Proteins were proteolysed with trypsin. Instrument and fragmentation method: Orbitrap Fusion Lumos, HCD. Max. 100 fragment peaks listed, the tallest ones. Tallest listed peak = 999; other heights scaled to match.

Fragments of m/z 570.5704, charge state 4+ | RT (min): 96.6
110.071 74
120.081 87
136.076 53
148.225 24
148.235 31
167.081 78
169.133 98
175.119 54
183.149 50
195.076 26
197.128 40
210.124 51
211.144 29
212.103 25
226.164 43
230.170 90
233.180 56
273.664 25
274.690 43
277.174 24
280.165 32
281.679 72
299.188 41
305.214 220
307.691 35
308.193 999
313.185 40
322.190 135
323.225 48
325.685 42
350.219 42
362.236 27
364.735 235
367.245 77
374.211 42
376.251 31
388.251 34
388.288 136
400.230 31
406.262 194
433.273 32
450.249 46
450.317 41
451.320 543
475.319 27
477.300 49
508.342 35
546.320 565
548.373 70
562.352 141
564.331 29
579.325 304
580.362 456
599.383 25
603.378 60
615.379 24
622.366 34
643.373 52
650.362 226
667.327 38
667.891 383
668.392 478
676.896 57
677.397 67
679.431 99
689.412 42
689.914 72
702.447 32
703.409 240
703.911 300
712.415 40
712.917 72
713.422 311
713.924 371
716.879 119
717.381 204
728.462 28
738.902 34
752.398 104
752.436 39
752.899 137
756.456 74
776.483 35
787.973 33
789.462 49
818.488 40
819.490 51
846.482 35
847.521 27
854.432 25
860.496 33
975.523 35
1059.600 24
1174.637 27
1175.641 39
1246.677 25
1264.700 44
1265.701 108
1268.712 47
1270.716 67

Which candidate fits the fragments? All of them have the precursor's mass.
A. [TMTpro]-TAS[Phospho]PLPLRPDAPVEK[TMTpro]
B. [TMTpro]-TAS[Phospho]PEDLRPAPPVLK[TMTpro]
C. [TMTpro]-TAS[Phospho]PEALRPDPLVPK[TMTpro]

A, i.e. [TMTpro]-TAS[Phospho]PLPLRPDAPVEK[TMTpro]. Matched b and y ion counts: 14 for A, 5 for B and 7 for C.

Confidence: 0.99
Annotation:
| m/z | ion |
|---|---|
| 451.320 | y1 |
| 226.164 | y1++ |
| 580.362 | y2 |
| 679.431 | y3 |
| 776.483 | y4 |
| 847.521 | y5 |
| 1059.600 | y7 |
| 713.422 | y10++ |
| 818.488 | y12++ |
| 406.262 | b1 |
| 477.300 | b2 |
| 854.432 | b5 |
| 716.879 | b10++ |
| 752.398 | b11++ |
| 562.352 | y2-H2O |
| 281.679 | y2-H2O++ |
| 546.320 | b3-H3PO4 |
| 643.373 | b4-H3PO4 |
| 756.456 | b5-H3PO4 |
| 650.362 | b9-H2O++ |
| 667.891 | b10-H3PO4++ |
| 703.409 | b11-H3PO4++ |
| 367.245 | PLR internal |
| 579.325 | PLRPD internal |
| 305.214 | cleaved tag |
| 668.392 | b10-H3PO4++ iso1 |
| 703.911 | b11-H3PO4++ iso1 |
| 713.924 | y10++ iso1 |
| 717.381 | b10++ iso1 |
| 752.899 | b11++ iso1 |